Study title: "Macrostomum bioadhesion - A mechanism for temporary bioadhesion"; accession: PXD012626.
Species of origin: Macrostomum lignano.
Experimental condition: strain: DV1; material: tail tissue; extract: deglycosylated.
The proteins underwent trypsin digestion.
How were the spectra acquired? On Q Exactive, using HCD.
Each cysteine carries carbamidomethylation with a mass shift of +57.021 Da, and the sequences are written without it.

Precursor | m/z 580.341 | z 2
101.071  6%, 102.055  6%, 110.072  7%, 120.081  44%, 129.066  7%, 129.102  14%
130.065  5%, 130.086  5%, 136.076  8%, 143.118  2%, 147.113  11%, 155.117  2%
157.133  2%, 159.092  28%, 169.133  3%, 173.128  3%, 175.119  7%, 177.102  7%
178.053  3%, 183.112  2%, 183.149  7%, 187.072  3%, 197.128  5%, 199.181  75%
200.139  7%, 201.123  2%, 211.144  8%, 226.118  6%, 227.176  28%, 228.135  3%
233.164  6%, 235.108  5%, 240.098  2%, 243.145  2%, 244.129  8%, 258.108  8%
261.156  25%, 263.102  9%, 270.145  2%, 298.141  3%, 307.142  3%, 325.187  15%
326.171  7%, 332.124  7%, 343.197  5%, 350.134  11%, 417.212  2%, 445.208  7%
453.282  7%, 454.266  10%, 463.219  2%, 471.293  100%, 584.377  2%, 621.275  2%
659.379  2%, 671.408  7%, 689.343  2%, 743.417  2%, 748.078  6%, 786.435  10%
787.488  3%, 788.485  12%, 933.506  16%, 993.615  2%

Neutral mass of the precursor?
1158.667 Da = 2 × (m/z − 1.00728).

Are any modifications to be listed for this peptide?
No modification to report.

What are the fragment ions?
y1 +K at 147.113; y2 +N at 261.156; y4 +PL at 471.293; y5 +I at 584.377; y6 +S at 671.408; y8 +FD at 933.506; b2 +IL at 227.176; b7 at 786.435; y1-H2O at 129.102; y1-NH3 at 130.086; y2-H2O at 243.145; y2-NH3 at 244.129; y4-H2O at 453.282; y4-NH3 at 454.266; a2 at 199.181; int SI-CO at 173.128; int SI-H2O at 183.112; int IP-CO at 183.149; int LN-CO at 200.139; int SI at 201.123; int IP at 211.144; int LN at 228.135; int FD-CO at 235.108; int FD at 263.102; int PLN at 325.187; int FDS-H2O at 332.124; int FDS at 350.134; int LFDS at 463.219; imm F at 120.081

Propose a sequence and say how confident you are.
ILFDSIPLNK (prob. 0.99)

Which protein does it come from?
methylmalonyl-CoA mutase (A0A1I8GLJ5), residues 167 to 176 (shared; other genes: 6).